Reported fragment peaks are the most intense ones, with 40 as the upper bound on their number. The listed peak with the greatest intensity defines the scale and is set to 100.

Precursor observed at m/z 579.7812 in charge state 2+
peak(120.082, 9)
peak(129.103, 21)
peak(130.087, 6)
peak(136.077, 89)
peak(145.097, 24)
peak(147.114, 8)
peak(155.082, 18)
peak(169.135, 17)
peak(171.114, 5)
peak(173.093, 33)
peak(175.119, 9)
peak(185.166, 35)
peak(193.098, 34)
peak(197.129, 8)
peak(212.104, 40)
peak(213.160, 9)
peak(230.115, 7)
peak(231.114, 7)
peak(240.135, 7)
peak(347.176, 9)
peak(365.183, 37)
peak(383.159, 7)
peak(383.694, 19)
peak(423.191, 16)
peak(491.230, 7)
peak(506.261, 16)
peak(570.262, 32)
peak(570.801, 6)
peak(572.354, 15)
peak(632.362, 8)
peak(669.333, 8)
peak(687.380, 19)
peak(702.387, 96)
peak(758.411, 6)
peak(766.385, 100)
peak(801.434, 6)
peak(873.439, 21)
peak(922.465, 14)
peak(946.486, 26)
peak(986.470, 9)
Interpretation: ATGYPVFM[+15.9949]EK
Match probability: 0.99
Calculated mass: 1157.5427 Da | Matched intensity: 67% | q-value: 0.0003 | Protein match: Protein DJ-1 homolog A (DJ1A, Q9FPF0) | Residues: 125-134 | Species: Arabidopsis thaliana | Neutral mass: 1157.548 Da
Peaks accounted for: 766.385 = y6 | 702.387 = y6-CH4SO | 136.077 = Y immonium | 212.104 = b3-H2O | 173.093 = b2 | 570.262 = y4 | 145.097 = a2 | 129.103 = y1-H2O | 383.694 = y6++ | 155.082 = b2-H2O | 169.135 = internal-PV-CO | 423.191 = y3 | 506.261 = y4-CH4SO | 986.470 = y8 | 120.082 = F immonium | 669.333 = y5 | 147.114 = y1 | 197.129 = internal-PV | 230.115 = b3 | 130.087 = y1-NH3

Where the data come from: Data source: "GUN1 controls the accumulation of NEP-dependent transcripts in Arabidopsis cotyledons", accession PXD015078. The sample was prepared from Arabidopsis thaliana. Experimental condition: strain: Col-0; genotype: wild type; material: seedlings (cotyledons); treatment: none (no lincomycin); time: 6 days after sowing; extract: soluble protein fraction. Proteins were cut into peptides with trypsin. Acquisition was done on Q Exactive.